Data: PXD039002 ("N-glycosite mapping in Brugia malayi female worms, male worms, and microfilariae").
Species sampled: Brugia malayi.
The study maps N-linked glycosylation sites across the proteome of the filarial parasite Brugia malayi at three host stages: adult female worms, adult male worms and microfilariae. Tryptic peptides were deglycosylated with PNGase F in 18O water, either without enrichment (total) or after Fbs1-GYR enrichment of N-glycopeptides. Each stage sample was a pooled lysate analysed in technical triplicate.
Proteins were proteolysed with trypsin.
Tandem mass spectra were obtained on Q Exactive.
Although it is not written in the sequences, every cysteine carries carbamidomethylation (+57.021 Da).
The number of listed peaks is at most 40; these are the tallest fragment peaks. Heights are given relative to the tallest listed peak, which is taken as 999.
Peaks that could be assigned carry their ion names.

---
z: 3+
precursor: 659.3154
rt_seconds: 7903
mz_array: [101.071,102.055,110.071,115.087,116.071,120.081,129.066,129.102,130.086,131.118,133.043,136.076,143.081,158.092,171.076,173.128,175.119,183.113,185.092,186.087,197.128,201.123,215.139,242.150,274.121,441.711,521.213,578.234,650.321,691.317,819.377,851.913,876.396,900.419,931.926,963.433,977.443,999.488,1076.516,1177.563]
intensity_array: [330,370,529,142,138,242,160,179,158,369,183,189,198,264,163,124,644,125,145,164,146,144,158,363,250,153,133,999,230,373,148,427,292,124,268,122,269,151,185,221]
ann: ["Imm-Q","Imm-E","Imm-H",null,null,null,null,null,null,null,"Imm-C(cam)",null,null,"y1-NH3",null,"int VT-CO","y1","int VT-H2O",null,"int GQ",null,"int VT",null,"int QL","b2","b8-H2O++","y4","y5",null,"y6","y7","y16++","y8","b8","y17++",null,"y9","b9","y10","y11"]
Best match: ICTTSHVTVTGQLGCGER
Assignment confidence: 99%
Modifications: only the fixed ones
Elemental formula: C79H134N26O29S2
Share of listed intensity explained: 73%
Bond coverage: 11 of 17
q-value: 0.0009
Observed mass: 1974.924 Da
Residues the ladder does not order: T3-V7, C15-E17